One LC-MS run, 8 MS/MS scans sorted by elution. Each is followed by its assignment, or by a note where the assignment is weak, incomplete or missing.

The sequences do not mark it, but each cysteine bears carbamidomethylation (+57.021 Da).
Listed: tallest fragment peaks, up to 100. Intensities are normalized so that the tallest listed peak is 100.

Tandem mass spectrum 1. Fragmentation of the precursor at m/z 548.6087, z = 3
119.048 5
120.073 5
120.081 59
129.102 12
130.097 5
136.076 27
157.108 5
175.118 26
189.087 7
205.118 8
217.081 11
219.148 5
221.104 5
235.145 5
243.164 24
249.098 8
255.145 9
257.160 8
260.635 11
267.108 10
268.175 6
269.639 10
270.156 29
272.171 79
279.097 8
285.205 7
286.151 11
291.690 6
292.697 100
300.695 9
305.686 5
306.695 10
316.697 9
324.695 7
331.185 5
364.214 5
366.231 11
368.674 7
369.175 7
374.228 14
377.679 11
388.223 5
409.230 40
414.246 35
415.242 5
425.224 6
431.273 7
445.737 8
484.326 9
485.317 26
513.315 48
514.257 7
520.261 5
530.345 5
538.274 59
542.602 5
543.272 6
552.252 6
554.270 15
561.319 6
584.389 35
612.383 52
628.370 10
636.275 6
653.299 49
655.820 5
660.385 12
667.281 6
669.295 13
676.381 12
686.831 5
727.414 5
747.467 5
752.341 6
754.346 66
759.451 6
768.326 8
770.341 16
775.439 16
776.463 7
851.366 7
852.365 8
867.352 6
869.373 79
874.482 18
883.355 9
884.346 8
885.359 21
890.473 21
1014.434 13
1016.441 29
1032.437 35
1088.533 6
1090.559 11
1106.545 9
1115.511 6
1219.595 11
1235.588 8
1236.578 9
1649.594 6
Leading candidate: unknown

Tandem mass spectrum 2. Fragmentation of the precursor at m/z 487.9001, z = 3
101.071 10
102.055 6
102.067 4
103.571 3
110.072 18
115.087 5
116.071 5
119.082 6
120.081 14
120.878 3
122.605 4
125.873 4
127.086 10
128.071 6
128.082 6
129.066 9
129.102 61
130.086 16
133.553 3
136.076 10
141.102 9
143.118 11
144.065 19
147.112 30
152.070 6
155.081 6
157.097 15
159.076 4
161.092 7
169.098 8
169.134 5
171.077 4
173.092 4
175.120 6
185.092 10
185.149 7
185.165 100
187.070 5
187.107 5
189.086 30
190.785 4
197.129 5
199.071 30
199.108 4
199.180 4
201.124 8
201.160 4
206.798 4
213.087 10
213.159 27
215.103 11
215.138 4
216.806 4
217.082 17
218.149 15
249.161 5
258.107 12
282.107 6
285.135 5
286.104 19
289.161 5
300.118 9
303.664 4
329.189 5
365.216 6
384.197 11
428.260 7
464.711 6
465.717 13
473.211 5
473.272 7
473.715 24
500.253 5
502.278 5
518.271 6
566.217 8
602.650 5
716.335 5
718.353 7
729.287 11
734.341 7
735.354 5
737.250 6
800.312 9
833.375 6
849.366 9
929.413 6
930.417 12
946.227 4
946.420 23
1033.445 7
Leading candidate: LVDTSPDSEH(ox)FAK, likely; else LVDTSP(ox)DSEHFAK, long shot
Positional isomers that this scan does not fully resolve.
Peak assignments under the best match: 102.055: imm. E; 110.072: imm. H; 120.081: imm. F; 129.102: y1-18; 130.086: y1-17; 147.112: y1; 185.165: a2; 201.124: y2-17; 213.159: b2; 218.149: y2; 282.107: int. SPD-18; 300.118: int. SPD; 365.216: y3; 464.711: y8-18(2+); 473.715: y8(2+); 518.271: y4; 716.335: y6-18; 734.341: y6; 849.366: y7; 946.420: y8; 1033.445: y9

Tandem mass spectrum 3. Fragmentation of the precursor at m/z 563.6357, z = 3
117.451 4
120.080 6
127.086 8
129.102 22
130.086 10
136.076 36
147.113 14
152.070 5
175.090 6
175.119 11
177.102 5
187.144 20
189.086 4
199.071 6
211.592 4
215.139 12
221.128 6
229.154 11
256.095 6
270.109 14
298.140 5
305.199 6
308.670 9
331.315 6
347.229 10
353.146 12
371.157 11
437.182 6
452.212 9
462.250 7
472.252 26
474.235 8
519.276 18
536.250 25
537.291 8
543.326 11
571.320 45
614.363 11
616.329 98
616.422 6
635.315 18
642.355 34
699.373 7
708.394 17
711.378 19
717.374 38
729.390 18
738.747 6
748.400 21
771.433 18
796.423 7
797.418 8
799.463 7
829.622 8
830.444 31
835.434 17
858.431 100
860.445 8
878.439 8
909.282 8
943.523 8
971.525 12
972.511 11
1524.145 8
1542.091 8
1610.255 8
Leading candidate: RVESVASELTPGDTVK at M+1, near certain
Peak assignments: 120.080: b2-17(2+); 129.102: y1-18; 130.086: y1-17; 147.113: y1; 187.144: int. LT-28; 215.139: int. LT; 229.154: y2-17; 270.109: int. PGD; 308.670: y6(2+); 347.229: y3; 371.157: int. TPGD; 462.250: y4; 472.252: b4; 519.276: y5; 543.326: a5; 571.320: b5; 614.363: a6; 616.329: y6; 642.355: b6; 699.373: y7-18; 711.378: b7-18; 717.374: y7; 729.390: b7; 858.431: b8; 943.523: a9; 971.525: b9

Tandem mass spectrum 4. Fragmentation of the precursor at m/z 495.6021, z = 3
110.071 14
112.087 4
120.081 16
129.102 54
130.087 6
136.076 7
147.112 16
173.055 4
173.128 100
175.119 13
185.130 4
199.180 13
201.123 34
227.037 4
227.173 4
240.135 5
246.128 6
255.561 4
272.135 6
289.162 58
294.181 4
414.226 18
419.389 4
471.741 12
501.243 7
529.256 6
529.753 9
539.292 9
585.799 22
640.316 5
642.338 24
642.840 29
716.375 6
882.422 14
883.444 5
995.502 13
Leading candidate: SLILDDGIRPDNR at M+1, near certain
Peak assignments: 112.087: imm. R-17; 173.055: int. DG; 173.128: a2; 175.119: y1; 199.180: int. LI-28; 201.123: b2; 227.173: int. LI; 272.135: y2-17; 289.162: y2; 414.226: y7(2+); 471.741: y8(2+); 501.243: y4; 529.256: y9(2+); 529.753: y9(2+)+i; 585.799: y10(2+); 640.316: y5-17; 642.338: y11(2+); 642.840: y11(2+)+i

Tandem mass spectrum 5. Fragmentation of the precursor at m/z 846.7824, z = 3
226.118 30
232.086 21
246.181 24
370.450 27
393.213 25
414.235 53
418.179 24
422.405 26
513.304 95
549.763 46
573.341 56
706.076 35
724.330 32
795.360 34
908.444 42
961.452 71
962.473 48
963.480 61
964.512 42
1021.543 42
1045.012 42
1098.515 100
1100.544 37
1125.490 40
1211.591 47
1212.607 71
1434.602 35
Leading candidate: LGDKVVDEEKIVIHDSADAAANVK at M+2, very likely
Peak assignments: 246.181: y2; 414.235: b4; 513.304: b5; 549.763: y11(2+); 573.341: y6; 961.452: y10; 1098.515: y11; 1211.591: y12

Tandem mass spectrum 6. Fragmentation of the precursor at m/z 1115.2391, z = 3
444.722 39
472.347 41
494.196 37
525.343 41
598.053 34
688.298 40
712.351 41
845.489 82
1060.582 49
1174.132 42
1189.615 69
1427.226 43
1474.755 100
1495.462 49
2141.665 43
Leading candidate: VADSDLSPDVVITEIGGTVGDIESQPFLEAIR at M+1, toss-up
Peak assignments: 845.489: y7; 1060.582: y9; 1189.615: y10; 1474.755: y13

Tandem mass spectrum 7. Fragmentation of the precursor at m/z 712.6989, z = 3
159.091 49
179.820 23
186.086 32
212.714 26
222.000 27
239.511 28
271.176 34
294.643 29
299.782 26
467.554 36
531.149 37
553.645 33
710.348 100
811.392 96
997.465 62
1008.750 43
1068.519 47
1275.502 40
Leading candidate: GGAIGDVLAEIAAWTGYDVTR at M+1, very likely
Peak assignments: 159.091: imm. W; 186.086: b3; 710.348: y6; 811.392: y7; 997.465: y8; 1068.519: y9

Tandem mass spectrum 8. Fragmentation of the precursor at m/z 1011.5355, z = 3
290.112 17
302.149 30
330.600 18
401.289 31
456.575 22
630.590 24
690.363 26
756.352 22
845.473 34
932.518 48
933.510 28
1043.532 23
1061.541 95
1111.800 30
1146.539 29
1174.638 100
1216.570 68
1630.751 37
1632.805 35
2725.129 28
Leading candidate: ADRYIAYYEAPFGLLLLESTEDVLLR at M+2, very likely
Peak assignments: 302.149: int. PFG; 401.289: y3; 690.363: b6; 845.473: y7; 932.518: y8; 1043.532: y9-18; 1061.541: y9; 1174.638: y10; 1216.570: b10

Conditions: Species listed for the study: Anaerostipes caccae and Pseudoramibacter alactolyticus. Experimental condition: material: cells; time: mid-exponential phase. Digestion of the proteins employed trypsin. The instrument was Q Exactive, and the fragmentation method was HCD.